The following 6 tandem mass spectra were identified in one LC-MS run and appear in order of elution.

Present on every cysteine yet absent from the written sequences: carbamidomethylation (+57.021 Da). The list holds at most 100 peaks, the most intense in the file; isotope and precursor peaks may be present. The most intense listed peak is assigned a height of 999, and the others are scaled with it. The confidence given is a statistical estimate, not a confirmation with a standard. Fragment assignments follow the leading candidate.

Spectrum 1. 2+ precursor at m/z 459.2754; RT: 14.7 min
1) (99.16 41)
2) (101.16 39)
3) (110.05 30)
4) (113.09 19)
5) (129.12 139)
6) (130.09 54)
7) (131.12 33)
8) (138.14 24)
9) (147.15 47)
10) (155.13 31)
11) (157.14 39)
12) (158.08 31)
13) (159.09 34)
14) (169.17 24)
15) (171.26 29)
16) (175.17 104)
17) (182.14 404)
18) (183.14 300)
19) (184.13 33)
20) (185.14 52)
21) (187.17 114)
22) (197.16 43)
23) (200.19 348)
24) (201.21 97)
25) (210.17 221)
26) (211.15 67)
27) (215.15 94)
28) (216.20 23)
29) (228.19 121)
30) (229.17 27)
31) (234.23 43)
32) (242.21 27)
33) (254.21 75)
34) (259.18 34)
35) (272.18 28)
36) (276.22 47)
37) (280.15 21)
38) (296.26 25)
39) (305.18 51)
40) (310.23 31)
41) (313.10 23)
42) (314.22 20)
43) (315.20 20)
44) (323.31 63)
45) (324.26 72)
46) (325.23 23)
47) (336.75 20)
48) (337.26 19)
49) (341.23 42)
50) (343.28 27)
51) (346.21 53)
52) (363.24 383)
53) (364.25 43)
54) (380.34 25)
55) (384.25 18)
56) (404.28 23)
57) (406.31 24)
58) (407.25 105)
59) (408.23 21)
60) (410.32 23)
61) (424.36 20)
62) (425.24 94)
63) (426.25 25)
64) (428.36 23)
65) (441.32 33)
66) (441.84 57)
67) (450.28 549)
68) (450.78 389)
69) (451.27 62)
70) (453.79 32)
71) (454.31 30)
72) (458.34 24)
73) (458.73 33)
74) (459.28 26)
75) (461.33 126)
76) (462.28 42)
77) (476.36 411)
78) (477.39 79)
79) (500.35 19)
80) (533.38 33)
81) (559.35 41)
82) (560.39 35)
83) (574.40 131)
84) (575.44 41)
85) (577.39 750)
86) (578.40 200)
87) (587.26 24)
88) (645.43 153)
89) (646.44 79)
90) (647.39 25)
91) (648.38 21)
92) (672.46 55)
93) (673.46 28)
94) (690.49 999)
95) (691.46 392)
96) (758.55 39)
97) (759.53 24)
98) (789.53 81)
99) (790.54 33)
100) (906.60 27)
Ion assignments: 101.16 = a1, 157.14 = y1-H2O, 175.17 = y1, 200.19 = a2, 210.17 = b2-H2O, 228.19 = b2, 259.18 = y2-NH3, 276.22 = y2, 323.31 = b3-H2O, 324.26 = b3-NH3, 341.23 = b3, 363.24 = y3, 364.25 = y3 13C, 424.36 = b4-H2O, 425.24 = b4-NH3, 426.25 = b4-NH3 13C, 450.28 = precursor-H2O++, 476.36 = y4, 477.39 = y4 13C, 559.35 = y5-H2O, 577.39 = y5, 578.40 = y5 13C, 672.46 = y6-H2O, 690.49 = y6, 691.46 = y6 13C, 789.53 = y7, 790.54 = y7 13C
Likeliest peptide: QVLTLSTR
Probability: 99%
Protein match: NADH dehydrogenase (Ubiquinone) 30 kDa subunit (Nmar_0278, A9A346)
Residues the ladder does not order: none

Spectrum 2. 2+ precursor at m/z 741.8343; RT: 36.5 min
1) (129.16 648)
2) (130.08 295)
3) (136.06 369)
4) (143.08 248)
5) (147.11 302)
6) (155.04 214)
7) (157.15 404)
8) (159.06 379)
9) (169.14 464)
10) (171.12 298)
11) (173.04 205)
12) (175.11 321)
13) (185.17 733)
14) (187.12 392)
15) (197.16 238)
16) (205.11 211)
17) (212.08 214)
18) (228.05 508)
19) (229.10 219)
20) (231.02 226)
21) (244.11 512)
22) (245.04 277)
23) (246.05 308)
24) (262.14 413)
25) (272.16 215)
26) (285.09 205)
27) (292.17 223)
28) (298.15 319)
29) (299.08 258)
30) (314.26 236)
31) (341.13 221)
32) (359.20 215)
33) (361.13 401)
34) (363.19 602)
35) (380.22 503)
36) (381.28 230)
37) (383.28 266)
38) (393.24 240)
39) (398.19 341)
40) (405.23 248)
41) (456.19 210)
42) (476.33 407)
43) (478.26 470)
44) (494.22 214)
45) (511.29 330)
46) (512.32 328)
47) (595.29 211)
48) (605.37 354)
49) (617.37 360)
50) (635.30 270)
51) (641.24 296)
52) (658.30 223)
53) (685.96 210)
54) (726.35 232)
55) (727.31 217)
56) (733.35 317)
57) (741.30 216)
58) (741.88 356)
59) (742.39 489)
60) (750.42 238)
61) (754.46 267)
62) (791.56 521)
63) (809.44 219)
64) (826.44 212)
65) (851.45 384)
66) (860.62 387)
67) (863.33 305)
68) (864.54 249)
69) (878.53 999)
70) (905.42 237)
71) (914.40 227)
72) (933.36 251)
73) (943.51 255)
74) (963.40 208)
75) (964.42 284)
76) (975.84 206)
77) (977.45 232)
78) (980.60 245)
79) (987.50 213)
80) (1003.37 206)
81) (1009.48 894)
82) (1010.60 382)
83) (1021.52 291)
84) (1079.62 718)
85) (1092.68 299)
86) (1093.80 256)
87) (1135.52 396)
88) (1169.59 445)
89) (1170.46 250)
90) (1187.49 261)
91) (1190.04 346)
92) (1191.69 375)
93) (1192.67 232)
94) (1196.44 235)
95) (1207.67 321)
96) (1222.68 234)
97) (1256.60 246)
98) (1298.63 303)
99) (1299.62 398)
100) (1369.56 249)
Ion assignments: 129.16 = y1-H2O, 147.11 = y1, 157.15 = a2, 159.06 = Imm-W, 185.17 = b2, 262.14 = y2, 314.26 = b3, 363.19 = y3, 456.19 = b4-H2O, 476.33 = y4, 605.37 = y5, 791.56 = y6, 878.53 = y7, 1009.48 = y8, 1010.60 = y8 13C, 1169.59 = y9, 1170.46 = y9 13C, 1298.63 = y10, 1369.56 = y11
Likeliest peptide: LAECMSWELTDK
Probability: 99%
Protein match: Short-chain dehydrogenase/reductase SDR (Nmar_1043, A9A3K7)
Residues the ladder does not order: none

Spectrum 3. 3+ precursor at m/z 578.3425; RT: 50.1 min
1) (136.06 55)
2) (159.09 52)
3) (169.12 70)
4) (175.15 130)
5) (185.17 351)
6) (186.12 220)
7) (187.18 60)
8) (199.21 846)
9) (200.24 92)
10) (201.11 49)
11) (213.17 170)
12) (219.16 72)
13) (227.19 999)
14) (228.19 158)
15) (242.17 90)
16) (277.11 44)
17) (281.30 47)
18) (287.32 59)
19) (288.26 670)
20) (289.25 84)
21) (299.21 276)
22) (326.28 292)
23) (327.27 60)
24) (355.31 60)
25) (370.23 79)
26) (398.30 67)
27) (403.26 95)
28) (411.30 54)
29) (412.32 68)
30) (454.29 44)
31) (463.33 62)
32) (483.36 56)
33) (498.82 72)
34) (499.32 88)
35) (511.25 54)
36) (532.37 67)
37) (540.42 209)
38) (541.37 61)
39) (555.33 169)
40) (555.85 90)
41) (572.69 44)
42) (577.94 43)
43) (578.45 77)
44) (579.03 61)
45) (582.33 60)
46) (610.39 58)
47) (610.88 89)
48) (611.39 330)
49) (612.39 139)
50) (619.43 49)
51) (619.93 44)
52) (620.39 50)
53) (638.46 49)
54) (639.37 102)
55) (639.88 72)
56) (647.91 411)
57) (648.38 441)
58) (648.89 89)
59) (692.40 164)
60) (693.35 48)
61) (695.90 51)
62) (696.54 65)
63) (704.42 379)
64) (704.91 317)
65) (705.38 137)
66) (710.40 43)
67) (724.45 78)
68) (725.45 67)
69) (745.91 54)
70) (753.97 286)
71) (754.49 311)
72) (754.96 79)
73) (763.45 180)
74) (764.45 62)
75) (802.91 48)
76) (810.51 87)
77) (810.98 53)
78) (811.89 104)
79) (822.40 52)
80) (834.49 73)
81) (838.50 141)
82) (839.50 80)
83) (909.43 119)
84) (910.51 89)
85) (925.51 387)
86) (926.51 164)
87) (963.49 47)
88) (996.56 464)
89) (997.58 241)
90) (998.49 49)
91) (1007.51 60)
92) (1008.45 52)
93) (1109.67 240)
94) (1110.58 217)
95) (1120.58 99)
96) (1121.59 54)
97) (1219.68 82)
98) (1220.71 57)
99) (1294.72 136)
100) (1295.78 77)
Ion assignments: 175.15 = y1, 199.21 = a2, 227.19 = b2, 288.26 = y2, 326.28 = b3, 403.26 = y3, 463.33 = y8++, 498.82 = y9++, 540.42 = y4, 541.37 = y4 13C, 555.33 = y10++, 611.39 = y5, 612.39 = y5 13C, 619.43 = y11++, 647.91 = y12++, 704.42 = y13++, 724.45 = y6, 753.97 = y14++, 810.51 = y15++, 838.50 = y7, 839.50 = y7 13C, 925.51 = y8, 926.51 = y8 13C, 996.56 = y9, 997.58 = y9 13C, 1109.67 = y10, 1219.68 = y11-H2O, 1294.72 = y12, 1295.78 = y12 13C
Likeliest peptide: LLVIGQLASNIAHDIR
Probability: 99%
Protein match: Histidine kinase (Nmar_1247, A9A1G4)
Residues the ladder does not order: none

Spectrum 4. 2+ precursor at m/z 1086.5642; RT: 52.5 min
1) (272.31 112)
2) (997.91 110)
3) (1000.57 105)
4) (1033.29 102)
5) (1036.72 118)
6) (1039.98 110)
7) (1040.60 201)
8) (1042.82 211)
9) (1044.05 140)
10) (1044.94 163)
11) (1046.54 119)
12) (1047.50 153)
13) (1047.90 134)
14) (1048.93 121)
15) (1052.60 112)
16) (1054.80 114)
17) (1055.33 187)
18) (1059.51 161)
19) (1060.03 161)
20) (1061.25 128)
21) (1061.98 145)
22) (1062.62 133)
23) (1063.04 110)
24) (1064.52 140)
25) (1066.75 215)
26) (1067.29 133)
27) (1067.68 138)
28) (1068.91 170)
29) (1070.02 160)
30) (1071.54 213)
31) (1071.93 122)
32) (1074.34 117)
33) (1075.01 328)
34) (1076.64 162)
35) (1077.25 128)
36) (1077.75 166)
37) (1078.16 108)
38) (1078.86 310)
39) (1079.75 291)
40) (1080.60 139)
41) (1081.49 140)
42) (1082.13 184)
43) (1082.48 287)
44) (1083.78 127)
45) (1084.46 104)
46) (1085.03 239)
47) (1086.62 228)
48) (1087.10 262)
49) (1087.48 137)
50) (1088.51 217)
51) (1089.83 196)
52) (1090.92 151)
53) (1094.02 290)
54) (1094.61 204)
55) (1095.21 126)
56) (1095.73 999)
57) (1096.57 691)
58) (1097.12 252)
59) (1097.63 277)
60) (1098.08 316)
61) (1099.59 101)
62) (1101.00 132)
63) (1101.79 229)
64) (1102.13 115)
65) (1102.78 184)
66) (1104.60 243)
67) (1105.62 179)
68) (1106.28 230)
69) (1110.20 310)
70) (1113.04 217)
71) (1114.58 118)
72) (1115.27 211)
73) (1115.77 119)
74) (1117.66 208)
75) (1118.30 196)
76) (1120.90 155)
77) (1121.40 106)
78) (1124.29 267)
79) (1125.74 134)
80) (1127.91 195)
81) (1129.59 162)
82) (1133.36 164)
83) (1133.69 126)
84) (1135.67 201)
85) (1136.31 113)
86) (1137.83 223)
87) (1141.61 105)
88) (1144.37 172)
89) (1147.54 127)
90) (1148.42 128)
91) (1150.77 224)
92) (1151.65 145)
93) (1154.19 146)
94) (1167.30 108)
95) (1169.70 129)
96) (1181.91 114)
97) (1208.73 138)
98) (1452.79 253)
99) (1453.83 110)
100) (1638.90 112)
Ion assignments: 272.31 = y2, 1059.51 = b10-H2O, 1095.73 = y10, 1096.57 = y10 13C, 1208.73 = y11, 1452.79 = y13, 1453.83 = y13 13C, 1638.90 = y15
Likeliest peptide: VTEGFSVDEIPDIASNIIPR
Probability: 90%
Protein match: Sodium:dicarboxylate symporter (Nmar_1093, A9A4L1)
Residues the ladder does not order: V1-F5, S6-V7, D8-E9, P11-I18, P19-R20

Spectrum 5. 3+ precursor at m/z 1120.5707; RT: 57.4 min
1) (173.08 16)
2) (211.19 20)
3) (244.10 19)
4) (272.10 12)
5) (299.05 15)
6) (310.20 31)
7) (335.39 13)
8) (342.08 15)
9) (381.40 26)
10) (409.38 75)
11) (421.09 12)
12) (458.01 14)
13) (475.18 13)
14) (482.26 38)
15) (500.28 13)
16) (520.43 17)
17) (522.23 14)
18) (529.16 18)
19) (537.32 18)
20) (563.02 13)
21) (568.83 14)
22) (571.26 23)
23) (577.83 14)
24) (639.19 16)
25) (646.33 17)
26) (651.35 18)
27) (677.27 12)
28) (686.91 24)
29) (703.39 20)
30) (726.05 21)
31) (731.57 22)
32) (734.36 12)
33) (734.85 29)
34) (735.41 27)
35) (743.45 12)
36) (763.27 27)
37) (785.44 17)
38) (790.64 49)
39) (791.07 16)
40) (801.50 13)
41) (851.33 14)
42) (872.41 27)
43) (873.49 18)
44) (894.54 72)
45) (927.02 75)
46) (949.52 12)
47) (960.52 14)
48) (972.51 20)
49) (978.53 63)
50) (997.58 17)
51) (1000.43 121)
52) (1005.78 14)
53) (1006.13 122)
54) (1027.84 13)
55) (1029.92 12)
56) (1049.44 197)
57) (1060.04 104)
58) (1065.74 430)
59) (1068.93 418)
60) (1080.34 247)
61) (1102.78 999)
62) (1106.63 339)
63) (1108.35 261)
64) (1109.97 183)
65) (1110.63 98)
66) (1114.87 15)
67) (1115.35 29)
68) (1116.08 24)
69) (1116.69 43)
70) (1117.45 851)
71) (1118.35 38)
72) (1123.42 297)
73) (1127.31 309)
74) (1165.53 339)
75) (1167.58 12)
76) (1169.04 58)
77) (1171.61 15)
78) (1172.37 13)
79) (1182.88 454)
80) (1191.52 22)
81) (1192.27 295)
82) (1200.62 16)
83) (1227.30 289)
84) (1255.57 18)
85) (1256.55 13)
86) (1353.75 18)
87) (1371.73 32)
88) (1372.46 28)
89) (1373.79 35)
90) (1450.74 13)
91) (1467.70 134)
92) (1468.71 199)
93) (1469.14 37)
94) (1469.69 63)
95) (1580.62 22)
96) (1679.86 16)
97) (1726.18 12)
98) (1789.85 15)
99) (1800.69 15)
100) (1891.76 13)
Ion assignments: 482.26 = b5-H2O, 571.26 = b6, 763.27 = y7, 1117.45 = b22++, 1227.30 = y23-H2O++, 1371.73 = b14, 1467.70 = y13, 1468.71 = b15, 1580.62 = y14
Likeliest peptide: ADLTVATGCALANIPLVVLPDEEFSSINNGMK
Probability: 90%
Protein match: phosphomevalonate dehydratase (Nmar_0054, A9A545)
Residues the ladder does not order: A1-A6, T7-I14, L16-V18, P20-E22, E23-S25, S26-K32

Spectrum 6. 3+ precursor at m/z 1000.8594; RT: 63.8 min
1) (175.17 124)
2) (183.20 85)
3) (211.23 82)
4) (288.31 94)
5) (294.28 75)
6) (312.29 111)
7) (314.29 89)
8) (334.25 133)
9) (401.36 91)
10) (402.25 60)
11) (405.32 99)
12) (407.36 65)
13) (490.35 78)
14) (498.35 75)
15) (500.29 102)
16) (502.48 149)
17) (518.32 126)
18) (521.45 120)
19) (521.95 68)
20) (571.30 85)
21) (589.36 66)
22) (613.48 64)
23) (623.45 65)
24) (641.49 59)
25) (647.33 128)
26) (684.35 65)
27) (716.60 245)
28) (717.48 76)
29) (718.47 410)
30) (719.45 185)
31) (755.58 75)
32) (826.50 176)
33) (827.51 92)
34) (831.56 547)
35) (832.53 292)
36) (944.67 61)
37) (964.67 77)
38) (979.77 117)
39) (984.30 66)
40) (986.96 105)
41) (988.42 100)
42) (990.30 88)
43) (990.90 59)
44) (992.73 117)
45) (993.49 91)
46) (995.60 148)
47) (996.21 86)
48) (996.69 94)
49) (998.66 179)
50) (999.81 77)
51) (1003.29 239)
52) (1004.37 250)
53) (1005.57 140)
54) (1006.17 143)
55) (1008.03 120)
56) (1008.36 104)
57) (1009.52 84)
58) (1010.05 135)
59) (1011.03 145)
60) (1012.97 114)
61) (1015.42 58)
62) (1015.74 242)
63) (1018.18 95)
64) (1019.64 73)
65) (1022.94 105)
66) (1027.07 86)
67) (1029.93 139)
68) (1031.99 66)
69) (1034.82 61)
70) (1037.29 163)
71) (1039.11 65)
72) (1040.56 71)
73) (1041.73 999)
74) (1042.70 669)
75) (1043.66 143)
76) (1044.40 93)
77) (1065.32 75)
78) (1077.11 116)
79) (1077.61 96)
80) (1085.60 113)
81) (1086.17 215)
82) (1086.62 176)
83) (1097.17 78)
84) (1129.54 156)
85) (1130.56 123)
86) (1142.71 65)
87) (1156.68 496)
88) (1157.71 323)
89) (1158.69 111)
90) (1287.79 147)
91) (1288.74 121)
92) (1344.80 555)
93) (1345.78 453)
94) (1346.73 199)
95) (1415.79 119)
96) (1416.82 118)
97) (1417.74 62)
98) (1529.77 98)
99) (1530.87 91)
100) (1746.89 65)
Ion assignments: 175.17 = y1, 288.31 = y2, 334.25 = b3, 401.36 = y3, 405.32 = b4, 490.35 = a5, 500.29 = b5-H2O, 502.48 = y4, 518.32 = b5, 521.45 = y9++ or b10++, 647.33 = b6, 716.60 = y6, 717.48 = y6 13C, 718.47 = b7, 719.45 = b7 13C, 831.56 = y7 or b8, 944.67 = y8, 1037.29 = y19++, 1041.73 = y9, 1042.70 = y9 13C, 1085.60 = b21++ or y20++, 1142.71 = b11, 1156.68 = y10, 1157.71 = y10 13C, 1287.79 = y11, 1288.74 = y11 13C, 1344.80 = y12, 1345.78 = y12 13C, 1415.79 = y13, 1416.82 = y13 13C, 1529.77 = y14, 1530.87 = y14 13C
Likeliest peptide: FADALEAIPLTLSENAGMDPIDTLTLLR
Probability: 99%
Protein match: Thermosome (Nmar_1792, A9A3Y8)
Residues the ladder does not order: F1-D3, I8-P9, L10-T11, L12-E14, I21-D22, T23-L24

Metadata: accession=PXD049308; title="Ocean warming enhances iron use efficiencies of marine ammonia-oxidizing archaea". Sample species: Nitrosopumilus maritimus SCM1. Mid-exponential cells; proteins extracted by modified bead-beating method, trypsin digested; LC-MS/MS on Dionex nanoLC coupled to Thermo Orbitrap Fusion. Sample conditions: strain: SCM1; material: whole cells; medium: trace metal clean medium with 1 mM ammonia. Enzymatic digestion was performed using trypsin. Tandem mass spectra were obtained on Orbitrap Fusion. Fragment masses are of low resolution, good to about 0.5 m/z.